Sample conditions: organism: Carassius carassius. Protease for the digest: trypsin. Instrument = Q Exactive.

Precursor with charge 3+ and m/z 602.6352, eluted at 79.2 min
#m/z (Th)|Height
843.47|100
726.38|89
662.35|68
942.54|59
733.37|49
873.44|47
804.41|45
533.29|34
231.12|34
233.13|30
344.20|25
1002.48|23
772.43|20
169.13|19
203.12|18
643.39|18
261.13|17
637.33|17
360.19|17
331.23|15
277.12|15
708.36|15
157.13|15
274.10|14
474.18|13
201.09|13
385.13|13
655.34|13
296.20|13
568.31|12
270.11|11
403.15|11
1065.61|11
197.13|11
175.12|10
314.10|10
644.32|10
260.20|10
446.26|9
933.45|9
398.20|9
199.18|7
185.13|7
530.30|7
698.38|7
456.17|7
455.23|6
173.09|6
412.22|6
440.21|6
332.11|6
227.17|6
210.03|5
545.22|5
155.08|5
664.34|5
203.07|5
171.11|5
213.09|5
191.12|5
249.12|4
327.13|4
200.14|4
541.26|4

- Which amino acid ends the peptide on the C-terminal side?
  Lysine, written K.

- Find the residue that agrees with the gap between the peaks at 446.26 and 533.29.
  The residue matching the gap of 87.03 is serine (S), residue mass 87.03.

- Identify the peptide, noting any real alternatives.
  KGPDGLSAFEAAESDAIK
ID confidence: 99%

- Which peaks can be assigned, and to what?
  260.20 y(2), 270.11 GPD internal, 274.10 SDA internal, 314.10 ESD-H2O internal, 327.13 GPDG internal, 331.23 y(3), 332.11 ESD internal, 398.20 b(4), 403.15 AESD internal, 446.26 y(4), 455.23 b(5), 533.29 y(5), 568.31 b(6), 637.33 b(7)-H2O, 644.32 y(6)-H2O, 655.34 b(7), 708.36 b(8)-H2O, 726.38 b(8), 733.37 y(7), 804.41 y(8), 873.44 b(9), 933.45 y(9), 1002.48 b(10)
Probably co-isolated: M(+15.99)LVAELNQLR, 2+, precursor 601.83. Ions: 175.12 y(1), 261.13 b(2), 360.19 b(3), 530.30 y(4), 643.39 y(5), 772.43 y(6), 843.47 y(7), 942.54 y(8)